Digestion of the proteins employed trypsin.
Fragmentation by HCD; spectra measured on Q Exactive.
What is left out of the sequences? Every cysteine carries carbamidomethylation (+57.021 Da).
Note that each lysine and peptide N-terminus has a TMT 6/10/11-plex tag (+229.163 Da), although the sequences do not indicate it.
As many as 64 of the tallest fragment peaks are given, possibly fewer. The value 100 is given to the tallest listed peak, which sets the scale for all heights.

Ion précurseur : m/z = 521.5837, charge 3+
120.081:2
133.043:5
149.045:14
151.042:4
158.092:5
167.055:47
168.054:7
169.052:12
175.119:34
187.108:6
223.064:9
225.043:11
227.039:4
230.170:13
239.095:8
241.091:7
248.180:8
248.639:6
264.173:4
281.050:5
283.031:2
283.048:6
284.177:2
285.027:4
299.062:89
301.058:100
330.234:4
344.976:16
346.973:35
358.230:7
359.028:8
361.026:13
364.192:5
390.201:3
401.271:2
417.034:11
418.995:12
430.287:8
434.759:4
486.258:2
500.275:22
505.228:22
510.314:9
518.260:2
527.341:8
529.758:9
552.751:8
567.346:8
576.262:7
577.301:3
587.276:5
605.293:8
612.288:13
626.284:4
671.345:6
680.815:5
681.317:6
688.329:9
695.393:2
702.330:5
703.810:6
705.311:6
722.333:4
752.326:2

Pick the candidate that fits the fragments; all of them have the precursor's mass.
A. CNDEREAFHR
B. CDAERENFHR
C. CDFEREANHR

Answer B: CDAERENFHR. Matching b and y ions: 5 for A, 10 for B and 6 for C.

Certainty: confident, 99%
Fragment assignments:
* 175.12 = y1
* 702.33 = y5
* 529.76 = y8²⁺
* 587.28 = y9²⁺
* 390.20 = b1
* 505.23 = b2
* 576.26 = b3
* 705.31 = b4
* 552.75 = b7²⁺
* 626.28 = b8²⁺
* 158.09 = y1-NH3
* 120.08 = imm F
* 133.04 = imm C(cam)
* 230.17 = cleaved tag